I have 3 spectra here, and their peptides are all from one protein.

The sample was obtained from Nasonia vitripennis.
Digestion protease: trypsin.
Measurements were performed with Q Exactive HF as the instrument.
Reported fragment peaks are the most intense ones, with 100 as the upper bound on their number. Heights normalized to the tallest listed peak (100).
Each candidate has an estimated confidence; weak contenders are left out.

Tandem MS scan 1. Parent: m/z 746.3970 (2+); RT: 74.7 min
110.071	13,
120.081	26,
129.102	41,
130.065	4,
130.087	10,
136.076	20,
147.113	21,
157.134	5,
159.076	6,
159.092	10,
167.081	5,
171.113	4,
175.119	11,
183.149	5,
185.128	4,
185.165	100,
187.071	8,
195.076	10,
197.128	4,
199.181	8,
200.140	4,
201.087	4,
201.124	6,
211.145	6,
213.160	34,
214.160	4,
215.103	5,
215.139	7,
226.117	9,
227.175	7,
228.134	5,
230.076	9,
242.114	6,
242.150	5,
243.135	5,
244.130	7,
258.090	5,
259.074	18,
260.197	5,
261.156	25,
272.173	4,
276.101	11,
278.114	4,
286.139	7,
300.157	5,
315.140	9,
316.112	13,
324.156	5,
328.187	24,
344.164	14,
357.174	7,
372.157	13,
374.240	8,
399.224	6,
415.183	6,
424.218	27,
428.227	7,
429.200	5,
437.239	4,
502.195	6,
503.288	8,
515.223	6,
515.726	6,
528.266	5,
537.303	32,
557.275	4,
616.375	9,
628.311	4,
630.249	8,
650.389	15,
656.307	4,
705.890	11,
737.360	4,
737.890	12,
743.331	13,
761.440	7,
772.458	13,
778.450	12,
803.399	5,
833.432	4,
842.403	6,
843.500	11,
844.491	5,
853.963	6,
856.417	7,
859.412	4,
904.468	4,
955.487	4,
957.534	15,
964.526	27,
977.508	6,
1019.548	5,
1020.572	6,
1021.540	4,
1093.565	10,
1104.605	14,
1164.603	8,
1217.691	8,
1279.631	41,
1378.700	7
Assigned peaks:
| m/z | ion |
|---|---|
| 185.165 | a2 |
| 129.102 | y1-H2O |
| 1279.631 | y10 |
| 213.160 | b2 |
| 537.303 | y4 |
| 424.218 | y3 |
| 964.526 | y7 |
| 261.156 | y2 |
| 328.187 | b3 |
| 147.113 | y1 |
| 136.076 | imm Y |
| 650.389 | y5 |
| 316.112 | internal DAE |
| 778.450 | y6 |
| 130.087 | y1-NH3 |
| 1093.565 | y8 |
| 159.092 | imm W |
| 1164.603 | y9 |
| 187.071 | internal DA |
| 199.181 | internal IL-CO |
| 1378.700 | y11 |
| 286.139 | internal VDA |
| 428.227 | internal WQI |
| 244.130 | y2-NH3 |
| 227.175 | internal IL |
| 842.403 | b7 |
| 415.183 | internal VDAE |
| 502.195 | internal DAEW |
| 399.224 | b4 |
| 159.076 | internal DA-CO |
| 515.223 | internal AEWQ |
| 242.150 | internal QI |
| 528.266 | b5 |
| 215.103 | internal VD |
| 214.160 | b2 13C |
| 955.487 | b8 |
| 278.114 | internal YN |
| 557.275 | internal EWQI |
| 201.087 | internal AE |
Putative peptide: IVDAEWQILYNK
Conf.: confident
Close rivals: none in contention

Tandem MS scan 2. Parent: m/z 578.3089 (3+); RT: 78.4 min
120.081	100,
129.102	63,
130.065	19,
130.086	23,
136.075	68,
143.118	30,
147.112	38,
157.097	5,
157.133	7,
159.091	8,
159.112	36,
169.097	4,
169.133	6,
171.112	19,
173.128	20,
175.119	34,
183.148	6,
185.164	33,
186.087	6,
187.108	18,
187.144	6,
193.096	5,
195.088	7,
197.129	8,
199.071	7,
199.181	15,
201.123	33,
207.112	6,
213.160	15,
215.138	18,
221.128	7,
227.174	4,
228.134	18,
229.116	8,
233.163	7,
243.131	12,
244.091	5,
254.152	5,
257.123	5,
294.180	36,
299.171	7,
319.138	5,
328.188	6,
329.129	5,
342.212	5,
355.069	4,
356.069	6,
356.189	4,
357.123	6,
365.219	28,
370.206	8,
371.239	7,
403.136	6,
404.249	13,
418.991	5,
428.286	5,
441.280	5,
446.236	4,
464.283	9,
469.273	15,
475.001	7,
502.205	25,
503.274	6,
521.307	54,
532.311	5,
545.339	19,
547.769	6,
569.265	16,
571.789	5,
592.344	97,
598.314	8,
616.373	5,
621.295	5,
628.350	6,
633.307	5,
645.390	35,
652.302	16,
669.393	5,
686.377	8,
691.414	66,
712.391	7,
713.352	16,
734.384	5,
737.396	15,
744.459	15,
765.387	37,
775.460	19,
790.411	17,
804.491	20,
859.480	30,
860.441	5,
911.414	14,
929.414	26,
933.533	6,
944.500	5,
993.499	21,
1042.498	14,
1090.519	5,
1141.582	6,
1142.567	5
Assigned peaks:
| m/z | ion |
|---|---|
| 120.081 | imm F |
| 592.344 | y6 |
| 691.414 | y7 |
| 129.102 | y1-H2O |
| 521.307 | y5 |
| 147.112 | y1 |
| 294.180 | y2 |
| 185.164 | internal LV-CO |
| 143.118 | a2 |
| 365.219 | y3 |
| 929.414 | b10 |
| 130.086 | y1-NH3 |
| 804.491 | y8 |
| 171.112 | b2 |
| 215.138 | internal LE-CO |
| 228.134 | b3 |
| 713.352 | b8 |
| 213.160 | internal LV |
| 469.273 | b6 |
| 911.414 | b10-H2O |
| 1042.498 | b11 |
| 243.131 | internal LE |
| 464.283 | y4 |
| 598.314 | b7 |
| 299.171 | internal GGAL |
| 1141.582 | b12 |
| 186.087 | internal AGG |
| 933.533 | y9 |
| 157.097 | internal GV |
| 257.123 | internal AGGA |
| 441.280 | a6 |
| 356.189 | b5 |
Putative peptide: VAGGALEDSELVAGVAFK
Conf.: confident
Close rivals: none in contention

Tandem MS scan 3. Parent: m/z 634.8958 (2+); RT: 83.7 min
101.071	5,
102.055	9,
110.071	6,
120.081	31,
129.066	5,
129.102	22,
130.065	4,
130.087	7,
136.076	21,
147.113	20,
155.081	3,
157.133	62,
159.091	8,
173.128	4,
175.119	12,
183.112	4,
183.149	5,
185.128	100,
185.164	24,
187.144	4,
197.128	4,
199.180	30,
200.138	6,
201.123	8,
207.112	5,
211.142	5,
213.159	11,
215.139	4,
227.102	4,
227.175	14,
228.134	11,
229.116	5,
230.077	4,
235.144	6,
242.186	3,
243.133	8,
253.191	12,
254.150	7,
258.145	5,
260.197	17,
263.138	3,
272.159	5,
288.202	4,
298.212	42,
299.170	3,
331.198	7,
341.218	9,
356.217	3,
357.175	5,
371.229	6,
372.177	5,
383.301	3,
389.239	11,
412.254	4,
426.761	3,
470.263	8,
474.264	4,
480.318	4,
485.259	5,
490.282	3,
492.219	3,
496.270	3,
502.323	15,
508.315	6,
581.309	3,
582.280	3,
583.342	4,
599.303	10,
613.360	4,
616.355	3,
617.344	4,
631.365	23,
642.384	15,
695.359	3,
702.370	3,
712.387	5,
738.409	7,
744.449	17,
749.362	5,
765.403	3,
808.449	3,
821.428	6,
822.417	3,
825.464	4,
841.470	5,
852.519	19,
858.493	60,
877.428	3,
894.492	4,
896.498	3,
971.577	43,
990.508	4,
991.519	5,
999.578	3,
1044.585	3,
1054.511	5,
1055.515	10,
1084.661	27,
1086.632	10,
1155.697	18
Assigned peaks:
| m/z | ion |
|---|---|
| 185.128 | b2 |
| 157.133 | a2 |
| 858.493 | y7 |
| 971.577 | y8 |
| 298.212 | b3 |
| 199.180 | internal LL-CO |
| 1084.661 | y9 |
| 631.365 | y5 |
| 129.102 | y1-H2O |
| 147.113 | y1 |
| 1155.697 | y10 |
| 744.449 | y6 |
| 260.197 | y2 |
| 502.323 | y4 |
| 227.175 | internal LL |
| 228.134 | internal LN |
| 389.239 | y3 |
| 102.055 | imm E |
| 341.218 | internal LLN |
| 470.263 | internal LNIE |
| 243.133 | internal IE |
| 130.087 | y1-NH3 |
| 371.229 | y3-H2O |
| 200.138 | internal LN-CO |
| 508.315 | b5-NH3 |
| 357.175 | internal NIE |
| 841.470 | y7-NH3 |
| 372.177 | internal ELE |
| 485.259 | internal IELE |
| 215.139 | internal IE-CO |
| 613.360 | y5-H2O |
| 412.254 | internal ALLN |
| 356.217 | internal IEL |
| 242.186 | y2-H2O |
Putative peptide: IALLNIELELK
Conf.: confident
Close rivals: none in contention

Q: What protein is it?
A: T-complex protein 1 subunit eta (A0A7M6UCQ1).

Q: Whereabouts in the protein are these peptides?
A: VAGGALEDSELVAGVAFK (199-216), IALLNIELELK (236-246), IVDAEWQILYNK (265-276).

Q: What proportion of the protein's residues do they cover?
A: Sequence coverage: 41/541 residues, 8%.